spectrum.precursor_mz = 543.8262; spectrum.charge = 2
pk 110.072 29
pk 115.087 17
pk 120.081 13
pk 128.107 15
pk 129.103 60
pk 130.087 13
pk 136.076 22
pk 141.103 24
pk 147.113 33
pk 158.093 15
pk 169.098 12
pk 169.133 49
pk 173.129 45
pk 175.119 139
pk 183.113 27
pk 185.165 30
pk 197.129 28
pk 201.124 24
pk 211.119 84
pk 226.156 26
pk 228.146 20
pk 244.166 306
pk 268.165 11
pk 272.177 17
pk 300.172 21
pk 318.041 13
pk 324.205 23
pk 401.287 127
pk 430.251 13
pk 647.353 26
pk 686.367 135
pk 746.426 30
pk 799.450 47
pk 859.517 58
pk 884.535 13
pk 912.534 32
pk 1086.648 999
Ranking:
- ARLVMDLIR | 99%
Chemical formula: C47H87N15O12S
Matched intensity: 65%
Protein: Large ribosomal subunit protein uL22 (rplV, P42060)
Residues: 17-25
Residues whose order the peaks leave open: A1-R2, M5-D6
Assignments:
| m/z | ion |
|---|---|
| 175.119 | y1 |
| 401.287 | y3 |
| 647.353 | y5 |
| 746.426 | y6 |
| 228.146 | b2 |
| 686.367 | b6 |
| 799.450 | b7 |
| 912.534 | b8 |
| 158.093 | y1-NH3 |
| 211.119 | b2-NH3 |
| 324.205 | b3-NH3 |
| 884.535 | a8 |
| 1086.648 | p |

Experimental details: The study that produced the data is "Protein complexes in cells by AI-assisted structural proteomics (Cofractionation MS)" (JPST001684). The sample comes from Bacillus subtilis subsp. subtilis str. 168. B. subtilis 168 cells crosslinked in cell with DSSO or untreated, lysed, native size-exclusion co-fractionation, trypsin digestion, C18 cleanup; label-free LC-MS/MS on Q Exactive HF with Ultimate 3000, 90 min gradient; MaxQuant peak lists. Sample details: strain: 168. Proteins were digested with trypsin.